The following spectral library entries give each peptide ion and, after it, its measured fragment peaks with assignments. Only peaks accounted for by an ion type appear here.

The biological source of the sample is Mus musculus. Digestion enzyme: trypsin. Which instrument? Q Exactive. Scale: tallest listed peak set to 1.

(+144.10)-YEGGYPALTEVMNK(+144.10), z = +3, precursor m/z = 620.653
136.076 0.341 imm(Y)
145.108 0.550 whole tag
280.178 0.161 a1
291.215 1.000 y1
308.173 0.481 b1
388.230 0.076 y2-17
405.258 0.242 y2
536.299 0.399 y3
551.259 0.267 b4
635.368 0.209 y4
686.326 0.281 a5
714.322 0.745 b5
764.409 0.116 y5
865.461 0.139 y6
882.413 0.321 b7
Confidence: very strong

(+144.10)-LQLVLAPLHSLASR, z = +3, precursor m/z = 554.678
101.071 0.159 imm(Q)
110.071 1.000 imm(H)
145.108 0.614 whole tag
175.119 0.652 y1
258.194 0.158 b1
326.679 0.159 y6-18^2
335.684 0.436 y6^2
386.252 0.383 b2
440.754 0.263 y8^2
446.274 0.179 y4
499.337 0.765 b3
533.304 0.761 y5
598.404 0.773 b4
670.362 0.597 y6
711.487 0.414 b5
782.526 0.243 b6
783.449 0.217 y7
880.504 0.527 y8
951.534 0.249 y9
Confidence: very strong

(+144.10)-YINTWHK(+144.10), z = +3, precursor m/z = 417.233
110.071 0.438 imm(H)
136.076 0.106 imm(Y)
145.108 0.270 whole tag
159.092 0.906 imm(W)
214.641 0.230 y2^2
228.134 0.018 int IN
274.188 0.022 y1-17
280.178 0.087 a1
291.215 1.000 y1
299.167 0.052 y3-17^2
308.173 0.358 b1
324.146 0.020 int WH
393.262 0.033 a2
410.264 0.076 y2-18
421.257 0.168 b2
428.274 0.482 y2
507.305 0.062 a3
535.300 0.294 b3
608.353 0.026 a4
614.354 0.033 y3
618.337 0.122 b4-18
636.348 0.045 b4
Confidence: very strong

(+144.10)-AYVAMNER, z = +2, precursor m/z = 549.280
104.053 0.074 imm(M)
112.087 0.072 imm(R-17)
136.076 0.179 imm(Y)
145.108 0.606 whole tag
158.092 0.178 y1-17
175.119 1.000 y1
188.150 0.311 a1
216.146 0.458 b1
226.082 0.053 int NE-18
244.093 0.099 int NE
246.091 0.048 int MN
287.134 0.092 y2-17
304.161 0.050 y2
317.127 0.060 int AMN
334.176 0.180 int YVA
351.214 0.080 a2
379.209 0.421 b2
401.177 0.206 y3-17
418.204 0.049 y3
450.283 0.182 a3
478.277 0.338 b3
532.218 0.084 y4-17
603.253 0.092 y5-17
620.282 0.675 y5
680.358 0.055 b5
719.350 0.563 y6
794.398 0.053 b6
882.413 0.955 y7
Confidence: very strong